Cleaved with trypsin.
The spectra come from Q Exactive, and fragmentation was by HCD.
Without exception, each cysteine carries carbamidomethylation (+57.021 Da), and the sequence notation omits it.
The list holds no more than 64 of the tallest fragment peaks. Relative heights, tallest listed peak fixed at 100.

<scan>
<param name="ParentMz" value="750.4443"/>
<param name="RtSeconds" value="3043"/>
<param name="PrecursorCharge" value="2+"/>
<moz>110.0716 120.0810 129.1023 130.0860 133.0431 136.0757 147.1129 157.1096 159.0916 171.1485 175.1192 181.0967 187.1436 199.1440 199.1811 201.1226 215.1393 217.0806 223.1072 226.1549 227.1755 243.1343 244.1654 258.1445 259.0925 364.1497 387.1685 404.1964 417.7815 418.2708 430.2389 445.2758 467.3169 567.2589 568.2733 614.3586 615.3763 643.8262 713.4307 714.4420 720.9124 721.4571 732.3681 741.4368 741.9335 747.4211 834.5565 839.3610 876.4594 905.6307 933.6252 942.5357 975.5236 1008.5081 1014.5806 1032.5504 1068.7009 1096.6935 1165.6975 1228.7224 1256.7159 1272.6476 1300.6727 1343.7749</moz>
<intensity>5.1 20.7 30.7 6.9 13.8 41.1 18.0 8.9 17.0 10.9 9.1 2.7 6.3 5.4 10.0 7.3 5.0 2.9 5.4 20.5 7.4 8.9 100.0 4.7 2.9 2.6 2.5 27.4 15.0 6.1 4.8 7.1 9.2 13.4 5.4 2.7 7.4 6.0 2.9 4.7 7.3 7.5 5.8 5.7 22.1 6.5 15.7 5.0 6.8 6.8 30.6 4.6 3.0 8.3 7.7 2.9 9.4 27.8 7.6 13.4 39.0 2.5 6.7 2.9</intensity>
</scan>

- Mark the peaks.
  147.1129 y1 +K
244.1654 y2 +P
404.1964 y3 +C
567.2589 y4 +Y
1343.7749 y11
834.5565 b7
417.7815 b7^2
933.6252 b8 +V
467.3169 b8^2
1096.6935 b9 +Y
1256.7159 b10 +C
129.1023 y1-18
130.0860 y1-17
226.1549 y2-18
387.1685 y3-17
905.6307 a8
1228.7224 a10
741.4368 prec-18^2
741.9335 prec-17^2
199.1811 int. LI-28
227.1755 int. LI
133.0431 imm C(cam)
136.0757 imm Y

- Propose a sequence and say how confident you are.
  RPLILQLVYCPK
Match confidence: almost certain

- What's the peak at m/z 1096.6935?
  The peak at m/z 1096.6935 is assigned to b9, which represents the first 9 residues (RPLILQLVY), charge 1+.

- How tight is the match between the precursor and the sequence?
  That is an error of +3.1 ppm, since the calculated m/z is 750.4420.